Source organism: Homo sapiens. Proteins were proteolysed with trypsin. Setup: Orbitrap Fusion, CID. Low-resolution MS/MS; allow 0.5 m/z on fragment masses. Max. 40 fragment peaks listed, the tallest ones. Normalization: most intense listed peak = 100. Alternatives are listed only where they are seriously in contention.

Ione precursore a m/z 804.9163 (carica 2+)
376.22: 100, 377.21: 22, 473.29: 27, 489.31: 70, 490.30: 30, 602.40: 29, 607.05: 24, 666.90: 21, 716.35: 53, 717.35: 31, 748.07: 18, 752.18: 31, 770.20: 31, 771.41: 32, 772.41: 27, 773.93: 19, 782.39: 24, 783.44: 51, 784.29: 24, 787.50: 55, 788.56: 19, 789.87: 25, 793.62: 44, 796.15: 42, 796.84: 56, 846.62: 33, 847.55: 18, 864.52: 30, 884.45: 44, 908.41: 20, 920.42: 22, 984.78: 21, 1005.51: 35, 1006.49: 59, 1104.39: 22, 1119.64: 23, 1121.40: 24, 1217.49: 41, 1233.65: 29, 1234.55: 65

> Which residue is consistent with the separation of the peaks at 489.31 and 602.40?
The residue mass of leucine or isoleucine (L/I) is 113.08, which matches the gap of 113.09.

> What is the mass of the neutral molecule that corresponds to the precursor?
1607.818 Da. Working: subtract the proton mass 1.00728 from the m/z, then multiply by 2.

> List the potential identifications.
NFNDLC(cam)ENLLK(tmt)
Assignment confidence: 99%

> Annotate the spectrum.
m/z 376.22: y1
m/z 489.31: y2
m/z 602.40: y3
m/z 716.35: y4
m/z 1005.51: y6
m/z 1233.65: y8
m/z 748.07: y10++
m/z 473.29: b4-H2O
m/z 796.15: precursor-H2O++
m/z 796.84: precursor-NH3++
m/z 377.21: y1 iso1
m/z 490.30: y2 iso1
m/z 717.35: y4 iso1

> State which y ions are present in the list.
y1, y2, y3, y4, y6, y8 and y10.

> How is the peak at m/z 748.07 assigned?
The peak at m/z 748.07 is y10++: the last 10 residues (FNDLCENLLK), charge 2+.